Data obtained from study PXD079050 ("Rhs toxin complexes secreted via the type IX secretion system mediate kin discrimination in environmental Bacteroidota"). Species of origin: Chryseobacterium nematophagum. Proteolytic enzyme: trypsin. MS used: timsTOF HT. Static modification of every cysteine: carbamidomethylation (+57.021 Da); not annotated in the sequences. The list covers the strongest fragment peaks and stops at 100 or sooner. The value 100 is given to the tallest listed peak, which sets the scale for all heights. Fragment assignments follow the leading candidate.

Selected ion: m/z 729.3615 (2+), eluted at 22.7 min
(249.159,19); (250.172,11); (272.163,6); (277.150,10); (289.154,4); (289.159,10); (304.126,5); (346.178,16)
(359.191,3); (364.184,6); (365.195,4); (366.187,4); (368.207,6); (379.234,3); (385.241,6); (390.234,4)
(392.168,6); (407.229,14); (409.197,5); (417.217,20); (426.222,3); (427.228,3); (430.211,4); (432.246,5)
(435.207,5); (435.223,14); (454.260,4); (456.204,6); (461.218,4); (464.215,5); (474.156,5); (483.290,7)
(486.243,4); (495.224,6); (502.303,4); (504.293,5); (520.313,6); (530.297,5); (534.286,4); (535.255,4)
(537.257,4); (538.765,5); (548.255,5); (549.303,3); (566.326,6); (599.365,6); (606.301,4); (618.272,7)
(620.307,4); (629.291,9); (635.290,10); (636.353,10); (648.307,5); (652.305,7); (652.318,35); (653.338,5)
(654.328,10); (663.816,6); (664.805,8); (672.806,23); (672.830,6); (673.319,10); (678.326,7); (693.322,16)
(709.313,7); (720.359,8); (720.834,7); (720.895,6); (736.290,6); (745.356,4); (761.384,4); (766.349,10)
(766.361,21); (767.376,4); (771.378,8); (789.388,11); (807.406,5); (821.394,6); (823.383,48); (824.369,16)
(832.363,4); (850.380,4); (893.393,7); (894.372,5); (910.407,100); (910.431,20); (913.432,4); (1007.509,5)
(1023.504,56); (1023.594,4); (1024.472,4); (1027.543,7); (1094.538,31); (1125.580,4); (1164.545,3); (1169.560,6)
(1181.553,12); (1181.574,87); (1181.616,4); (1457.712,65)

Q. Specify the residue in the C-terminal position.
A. Arginine [R].

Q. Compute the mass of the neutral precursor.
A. By the relation M = (m/z − 1.00728) × 2, M is 1456.708 Da.

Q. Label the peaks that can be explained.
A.
m/z 249.159: a2+
m/z 272.163: SAI internal
m/z 277.150: b2+
m/z 289.159: y2+
m/z 346.178: b3-H2O+
m/z 359.191: SAIS internal
m/z 364.184: b3+
m/z 407.229: a4+
m/z 409.197: y3-NH3+
m/z 417.217: b4-H2O+
m/z 426.222: y3+
m/z 435.223: b4+
m/z 530.297: b5-H2O+
m/z 537.257: y4-H2O+
m/z 538.765: y10-H2O++
m/z 635.290: y5-NH3+
m/z 652.318: y5+
m/z 663.816: y12-H2O++
m/z 672.830: y12++
m/z 720.359: p-H2O++
m/z 720.834: p-NH3++
m/z 766.361: y6+
m/z 789.388: b8-NH3+
m/z 823.383: y7+
m/z 893.393: y8-NH3+
m/z 910.407: y8+
m/z 1023.504: y9+
m/z 1094.538: y10+
m/z 1164.545: y11-NH3+
m/z 1169.560: b11+
m/z 1181.574: y11+
m/z 1457.712: p+

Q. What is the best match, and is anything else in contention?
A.
1) LYSAISGNPEHNR (99%)

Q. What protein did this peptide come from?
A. V-type ATPase 116kDa subunit family protein (D1631_09170, A0A3M7LCD5), residues 63 to 75.

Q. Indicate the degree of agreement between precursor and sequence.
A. Calculated m/z: 729.3602; error: +1.8 ppm.

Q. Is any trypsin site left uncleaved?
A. No site was missed.